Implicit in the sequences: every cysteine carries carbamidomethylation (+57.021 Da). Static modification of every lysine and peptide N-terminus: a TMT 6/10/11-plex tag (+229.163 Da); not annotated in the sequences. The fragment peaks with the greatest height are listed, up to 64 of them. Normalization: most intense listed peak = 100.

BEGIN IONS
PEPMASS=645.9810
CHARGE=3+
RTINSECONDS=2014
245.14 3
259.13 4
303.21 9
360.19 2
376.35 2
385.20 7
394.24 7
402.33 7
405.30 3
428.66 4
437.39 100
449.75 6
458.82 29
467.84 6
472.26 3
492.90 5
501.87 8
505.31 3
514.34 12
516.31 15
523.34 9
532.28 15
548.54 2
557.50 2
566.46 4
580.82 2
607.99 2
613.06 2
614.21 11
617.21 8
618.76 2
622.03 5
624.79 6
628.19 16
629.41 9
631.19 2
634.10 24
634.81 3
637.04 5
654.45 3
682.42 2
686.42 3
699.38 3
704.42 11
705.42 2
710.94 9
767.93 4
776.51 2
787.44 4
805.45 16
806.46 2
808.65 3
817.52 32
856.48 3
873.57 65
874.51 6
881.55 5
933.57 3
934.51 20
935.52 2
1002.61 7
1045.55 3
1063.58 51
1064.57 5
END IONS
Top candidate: NGDTSTEEPM(ox)LNVQR
Match confidence: very strong
Elemental formula: C75[13C]4H131N22[15N]O31S; Calculated mass: 1934.9207 Da; Error: +0.3 ppm; Bond coverage: 9 of 14; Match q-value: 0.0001; From protein: Small ribosomal subunit protein mS34 (MRPS34, P82930); Position in protein: 181-195; Residues the ladder does not order: N1-S5, L11-N12
Annotated peaks: 303.21 -> y2; 402.33 -> y3; 437.39 -> y7++; 458.82 -> b7-H2O++; 467.84 -> b7++; 501.87 -> y8++; 516.31 -> y4 or b3; 523.34 -> b8-H2O++; 532.28 -> b8++; 566.46 -> y9++; 617.21 -> y10++; 629.41 -> y5; 654.45 -> b10++; 686.42 -> b5-H2O; 704.42 -> b5; 705.42 -> b5 isotope; 710.94 -> y12++ or b11++; 767.93 -> b12++; 776.51 -> y6; 787.44 -> b6-H2O; 805.45 -> b6; 806.46 -> b6 isotope; 817.52 -> b13++; 856.48 -> y7-NH3; 873.57 -> y7; 874.51 -> y7 isotope; 881.55 -> b14++; 934.51 -> b7; 935.52 -> b7 isotope; 1002.61 -> y8; 1045.55 -> b8-H2O; 1063.58 -> b8; 1064.57 -> b8 isotope

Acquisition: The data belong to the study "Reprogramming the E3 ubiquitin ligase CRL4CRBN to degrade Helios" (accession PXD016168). The sample material stems from Homo sapiens. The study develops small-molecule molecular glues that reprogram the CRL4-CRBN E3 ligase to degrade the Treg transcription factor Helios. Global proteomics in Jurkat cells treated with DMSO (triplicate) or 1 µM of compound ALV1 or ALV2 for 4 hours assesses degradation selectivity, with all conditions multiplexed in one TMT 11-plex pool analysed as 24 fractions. Sample details: run type: fraction series; strain: Jurkat; material: cells; health: T-cell acute lymphoblastic leukemia cell line; time: 4 hours; tmt channels: vehicle (DMSO) x3, ALV1 1 µM, ALV2 1 µM; fraction: 14. The proteins had been digested by trypsin. Acquired on Orbitrap Fusion Lumos with CID. Fragment tolerance: 0.5 m/z.